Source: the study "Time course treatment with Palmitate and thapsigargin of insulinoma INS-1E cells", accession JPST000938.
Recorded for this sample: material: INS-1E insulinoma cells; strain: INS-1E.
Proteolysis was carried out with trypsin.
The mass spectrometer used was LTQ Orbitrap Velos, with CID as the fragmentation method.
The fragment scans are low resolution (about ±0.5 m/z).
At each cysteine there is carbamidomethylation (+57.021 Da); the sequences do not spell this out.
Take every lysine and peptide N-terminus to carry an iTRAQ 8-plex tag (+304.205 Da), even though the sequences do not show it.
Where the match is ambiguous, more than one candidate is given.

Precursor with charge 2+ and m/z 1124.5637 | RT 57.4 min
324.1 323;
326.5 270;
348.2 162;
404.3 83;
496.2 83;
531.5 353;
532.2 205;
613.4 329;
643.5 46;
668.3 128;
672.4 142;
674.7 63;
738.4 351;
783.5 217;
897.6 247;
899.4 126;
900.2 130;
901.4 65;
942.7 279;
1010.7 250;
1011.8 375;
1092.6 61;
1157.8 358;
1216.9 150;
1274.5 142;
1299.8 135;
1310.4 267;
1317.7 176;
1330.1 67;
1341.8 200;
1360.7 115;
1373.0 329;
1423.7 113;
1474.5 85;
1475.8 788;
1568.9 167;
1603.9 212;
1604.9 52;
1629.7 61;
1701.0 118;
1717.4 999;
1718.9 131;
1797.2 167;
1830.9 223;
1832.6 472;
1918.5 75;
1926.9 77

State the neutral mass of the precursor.
2247.113 Da, where the mass equals 2 times (m/z − 1.00728).

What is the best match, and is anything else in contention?
LLHDLNFSDDEIHGFTA
Match confidence: 0.99
Not ruled out: n/a

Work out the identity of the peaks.
531.5 (b2+), 532.2 (y5+), 668.3 (b3+), 783.5 (b4+), 1010.7 (b6+), 1157.8 (b7+), 1341.8 (b9-H2O+), 1603.9 (b11+), 1604.9 (b11+ iso1), 1717.4 (y15+), 1830.9 (y16+)

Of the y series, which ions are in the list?
y5, y15 and y16.

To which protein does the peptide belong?
Cytochrome b5 reductase 4 (Cyb5r4, Q68EJ0, Rattus norvegicus), residues 504 to 520.

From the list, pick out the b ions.
b2, b3, b4, b6, b7 and b11.

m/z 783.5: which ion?
The peak at m/z 783.5 is the ion b4+, which here means the first 4 residues (LLHD), charge 1+.